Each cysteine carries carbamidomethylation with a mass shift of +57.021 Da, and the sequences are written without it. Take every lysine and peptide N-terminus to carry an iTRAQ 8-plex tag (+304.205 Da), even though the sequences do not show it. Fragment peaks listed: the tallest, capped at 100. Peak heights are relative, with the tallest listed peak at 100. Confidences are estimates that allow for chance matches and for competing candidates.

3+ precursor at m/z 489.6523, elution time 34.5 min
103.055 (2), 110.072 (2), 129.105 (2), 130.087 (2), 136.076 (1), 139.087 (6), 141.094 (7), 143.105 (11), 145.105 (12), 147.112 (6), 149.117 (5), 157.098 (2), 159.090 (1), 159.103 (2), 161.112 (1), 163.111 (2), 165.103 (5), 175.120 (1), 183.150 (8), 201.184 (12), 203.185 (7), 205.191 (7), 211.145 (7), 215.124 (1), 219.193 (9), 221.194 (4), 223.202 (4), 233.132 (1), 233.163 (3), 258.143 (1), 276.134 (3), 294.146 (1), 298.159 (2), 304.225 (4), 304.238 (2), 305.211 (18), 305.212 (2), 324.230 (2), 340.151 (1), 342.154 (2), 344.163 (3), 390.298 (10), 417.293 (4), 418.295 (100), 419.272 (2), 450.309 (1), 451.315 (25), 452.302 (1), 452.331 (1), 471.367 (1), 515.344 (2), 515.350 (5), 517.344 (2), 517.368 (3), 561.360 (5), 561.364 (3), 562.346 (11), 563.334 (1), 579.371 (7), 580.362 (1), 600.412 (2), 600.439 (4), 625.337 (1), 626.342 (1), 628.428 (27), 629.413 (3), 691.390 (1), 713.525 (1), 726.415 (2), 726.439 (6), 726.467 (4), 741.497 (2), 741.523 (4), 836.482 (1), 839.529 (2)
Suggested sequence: IPLIFQK
Confidence: confident
Competing matches: none
Formula: C57[13C]14H119N15[15N]2O15
Calculated monoisotopic mass: 1465.9482 Da
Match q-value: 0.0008
Taxon: Felis catus
Precursor neutral mass: 1465.935 Da
Explained peaks: {"418.295": "b1+", "628.428": "b3+", "451.315": "y1+", "305.211": "cleaved tag", "562.346": "y2-NH3+", "390.298": "a1+", "183.150": "int. PL-CO", "579.371": "y2+", "211.145": "int. PL", "726.439": "y3+", "515.350": "b2+", "741.523": "b4+", "600.439": "a3+", "561.364": "y2-H2O+", "276.134": "int. FQ", "839.529": "y4+"}

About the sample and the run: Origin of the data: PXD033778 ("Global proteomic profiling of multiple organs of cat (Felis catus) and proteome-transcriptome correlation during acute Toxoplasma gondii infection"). In terms of species, the sample is from Felis catus. Sample details: time: 7 days post-infection. Enzyme: trypsin. Which instrument? TripleTOF 5600.